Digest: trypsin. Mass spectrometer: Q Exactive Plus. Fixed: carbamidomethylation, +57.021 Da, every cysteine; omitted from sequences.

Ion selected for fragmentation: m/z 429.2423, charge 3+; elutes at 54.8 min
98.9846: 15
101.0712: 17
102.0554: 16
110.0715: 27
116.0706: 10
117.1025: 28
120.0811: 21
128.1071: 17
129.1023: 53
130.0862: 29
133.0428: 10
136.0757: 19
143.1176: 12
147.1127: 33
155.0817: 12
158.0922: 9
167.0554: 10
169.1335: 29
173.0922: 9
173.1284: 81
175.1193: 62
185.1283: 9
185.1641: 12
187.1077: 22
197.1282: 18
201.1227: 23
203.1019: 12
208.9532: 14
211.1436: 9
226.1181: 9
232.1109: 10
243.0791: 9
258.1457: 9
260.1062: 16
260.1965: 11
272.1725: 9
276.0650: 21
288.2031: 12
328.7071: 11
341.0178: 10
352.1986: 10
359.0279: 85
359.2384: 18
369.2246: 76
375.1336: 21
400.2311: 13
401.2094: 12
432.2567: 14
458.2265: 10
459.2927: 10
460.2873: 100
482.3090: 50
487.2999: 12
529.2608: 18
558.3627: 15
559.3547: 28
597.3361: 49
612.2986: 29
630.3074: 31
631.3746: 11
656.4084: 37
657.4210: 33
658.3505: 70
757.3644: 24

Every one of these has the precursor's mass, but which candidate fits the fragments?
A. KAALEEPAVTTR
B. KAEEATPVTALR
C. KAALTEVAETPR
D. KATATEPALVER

Answer B: KAEEATPVTALR. Per candidate, the matched b and y ions number 1 for A, 10 for B, 3 for C and 1 for D.

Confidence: almost certain, 99%
Ion assignments:
Imm-E	102.06
y1-NH3	158.09
y1	175.12
y2	288.20
y6++	328.71
y3	359.24
b4	458.23
y4	460.29
b5	529.26
y5	559.35
b6-H2O	612.30
b6	630.31
y6	656.41